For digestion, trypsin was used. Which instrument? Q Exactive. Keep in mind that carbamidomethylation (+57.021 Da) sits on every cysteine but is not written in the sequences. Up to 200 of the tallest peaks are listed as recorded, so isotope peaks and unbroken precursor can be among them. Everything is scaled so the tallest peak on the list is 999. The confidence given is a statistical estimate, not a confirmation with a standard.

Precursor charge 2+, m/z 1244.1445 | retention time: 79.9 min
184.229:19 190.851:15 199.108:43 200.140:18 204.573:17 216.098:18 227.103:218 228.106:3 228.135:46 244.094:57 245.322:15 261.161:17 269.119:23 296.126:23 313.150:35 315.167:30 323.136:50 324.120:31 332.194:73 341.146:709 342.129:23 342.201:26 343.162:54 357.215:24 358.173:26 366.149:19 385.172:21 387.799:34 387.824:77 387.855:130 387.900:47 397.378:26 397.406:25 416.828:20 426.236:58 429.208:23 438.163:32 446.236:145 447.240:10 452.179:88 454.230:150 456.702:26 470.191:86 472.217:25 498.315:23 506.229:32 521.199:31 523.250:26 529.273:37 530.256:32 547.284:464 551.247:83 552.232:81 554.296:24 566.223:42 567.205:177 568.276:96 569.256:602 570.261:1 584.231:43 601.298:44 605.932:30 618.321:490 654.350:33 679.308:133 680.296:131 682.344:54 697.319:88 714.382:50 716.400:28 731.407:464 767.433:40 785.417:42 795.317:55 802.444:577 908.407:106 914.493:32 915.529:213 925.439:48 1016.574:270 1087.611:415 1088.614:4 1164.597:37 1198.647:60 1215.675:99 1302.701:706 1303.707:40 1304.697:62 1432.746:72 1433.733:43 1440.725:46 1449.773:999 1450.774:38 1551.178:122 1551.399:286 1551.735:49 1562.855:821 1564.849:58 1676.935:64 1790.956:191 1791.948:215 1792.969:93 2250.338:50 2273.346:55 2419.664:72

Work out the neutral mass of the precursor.
It is 2486.274 Da, since (m/z − 1.00728) × 2 gives that value.

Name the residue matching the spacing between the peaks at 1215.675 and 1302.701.
Here the gap is 87.026, a match for serine (S) with its residue mass of 87.032.

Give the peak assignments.
332.194 (y3), 446.236 (y4), 547.284 (y5), 618.321 (y6), 731.407 (y7), 802.444 (y8), 915.529 (y9), 1016.574 (y10), 1087.611 (y11), 1215.675 (y12), 1302.701 (y13), 1449.773 (y14), 1562.855 (y15), 1790.956 (y17), 244.094 (b2), 341.146 (b3), 470.191 (b4), 584.231 (b5), 697.319 (b6), 200.140 (y2-H2O), 315.167 (y3-NH3), 429.208 (y4-NH3), 529.273 (y5-H2O), 530.256 (y5-NH3), 601.298 (y6-NH3), 714.382 (y7-NH3), 785.417 (y8-NH3), 1198.647 (y12-NH3), 1432.746 (y14-NH3), 323.136 (b3-H2O), 324.120 (b3-NH3), 452.179 (b4-H2O), 566.223 (b5-H2O), 567.205 (b5-NH3), 679.308 (b6-H2O), 680.296 (b6-NH3), 795.317 (b7-NH3), 908.407 (b8-NH3), 216.098 (a2), 313.150 (a3), 199.108 (int. PE-CO), 227.103 (int. PE), 228.135 (int. NI), 261.161 (int. LF), 342.201 (int. IDI), 343.162 (int. NID), 357.215 (int. ATLA), 454.230 (int. PENI), 569.256 (int. PENID), 682.344 (int. PENIDI), 228.106 (int. PE 13C), 447.240 (y4 13C), 570.261 (int. PENID 13C), 1088.614 (y11 13C), 1303.707 (y13 13C), 1450.774 (y14 13C), 1791.948 (y17 13C)

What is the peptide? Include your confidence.
ENPENIDILFSQATLALATNNAK
Confidence: 99%

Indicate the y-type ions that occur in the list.
y3, y4, y5, y6, y7, y8, y9, y10, y11, y12, y13, y14, y15 and y17.